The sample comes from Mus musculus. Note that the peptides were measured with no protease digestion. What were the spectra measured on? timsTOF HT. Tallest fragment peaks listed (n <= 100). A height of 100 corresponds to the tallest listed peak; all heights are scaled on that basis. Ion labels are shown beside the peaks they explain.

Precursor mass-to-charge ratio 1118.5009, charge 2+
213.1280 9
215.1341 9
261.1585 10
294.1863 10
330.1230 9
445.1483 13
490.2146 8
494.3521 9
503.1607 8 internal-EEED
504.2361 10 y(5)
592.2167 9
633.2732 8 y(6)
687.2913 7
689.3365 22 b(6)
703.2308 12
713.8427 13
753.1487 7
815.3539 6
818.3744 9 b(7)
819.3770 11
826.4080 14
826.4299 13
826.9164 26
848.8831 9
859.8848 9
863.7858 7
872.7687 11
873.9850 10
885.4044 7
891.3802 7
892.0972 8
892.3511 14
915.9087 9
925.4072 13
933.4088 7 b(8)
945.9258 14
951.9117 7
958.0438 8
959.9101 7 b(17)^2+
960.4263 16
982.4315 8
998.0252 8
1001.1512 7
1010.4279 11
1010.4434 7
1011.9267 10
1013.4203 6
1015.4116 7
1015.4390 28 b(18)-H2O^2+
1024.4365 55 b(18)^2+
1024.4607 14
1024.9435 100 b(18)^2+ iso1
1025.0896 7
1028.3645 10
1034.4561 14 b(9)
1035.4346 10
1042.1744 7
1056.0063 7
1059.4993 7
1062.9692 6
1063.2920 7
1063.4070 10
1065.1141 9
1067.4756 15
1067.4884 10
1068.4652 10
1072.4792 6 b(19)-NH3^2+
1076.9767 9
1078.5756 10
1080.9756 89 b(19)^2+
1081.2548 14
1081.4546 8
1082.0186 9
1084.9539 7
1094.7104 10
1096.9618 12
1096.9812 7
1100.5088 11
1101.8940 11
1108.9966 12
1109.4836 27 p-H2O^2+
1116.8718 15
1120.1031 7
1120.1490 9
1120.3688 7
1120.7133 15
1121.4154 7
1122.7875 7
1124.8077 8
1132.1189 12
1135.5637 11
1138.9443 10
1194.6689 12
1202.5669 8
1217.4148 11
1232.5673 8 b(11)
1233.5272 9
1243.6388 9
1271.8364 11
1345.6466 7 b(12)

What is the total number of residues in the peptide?
Number of residues: 20.

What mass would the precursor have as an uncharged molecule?
Neutral mass = 2 × (m/z − 1.00728) = 2234.987 Da.

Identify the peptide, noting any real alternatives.
SSRNPFEDTPTLEEEDAELG, 99%